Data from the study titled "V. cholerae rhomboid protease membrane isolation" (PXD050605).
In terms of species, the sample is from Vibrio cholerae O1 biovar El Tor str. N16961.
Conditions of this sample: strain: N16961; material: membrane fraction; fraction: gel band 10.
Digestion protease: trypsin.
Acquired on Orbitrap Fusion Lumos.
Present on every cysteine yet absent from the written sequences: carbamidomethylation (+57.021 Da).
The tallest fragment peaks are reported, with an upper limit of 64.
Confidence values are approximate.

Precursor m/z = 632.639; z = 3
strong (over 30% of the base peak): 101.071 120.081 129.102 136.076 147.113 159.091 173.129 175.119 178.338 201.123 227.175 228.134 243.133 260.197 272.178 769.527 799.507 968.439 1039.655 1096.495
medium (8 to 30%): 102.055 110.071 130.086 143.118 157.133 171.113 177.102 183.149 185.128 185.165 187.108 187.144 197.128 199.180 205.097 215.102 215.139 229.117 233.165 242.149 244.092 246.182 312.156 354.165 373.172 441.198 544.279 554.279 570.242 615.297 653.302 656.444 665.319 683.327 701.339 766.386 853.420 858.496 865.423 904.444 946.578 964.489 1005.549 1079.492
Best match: EEIESLVQDSLM(+15.99)EMVK
Probability correct: 65%
Alternatives: EEIESLVQDSLMEM(+15.99)VK, 35%
The peaks do not settle the modification site.
Source protein: Methyl-accepting chemotaxis protein (VC_2161, Q9KQ43)
Interpreted peaks (top candidate): 147.113 is y1, 246.182 is y2, 653.302 is y5, 766.386 is y6, 853.420 is y7, 968.439 is y8, 1096.495 is y9, 701.339 is b6, 129.102 is y1-H2O, 130.086 is y1-NH3, 904.444 is y8-CH4SO, 354.165 is b3-H2O, 570.242 is b5-H2O, 683.327 is b6-H2O, 102.055 is a1, 101.071 is Q immonium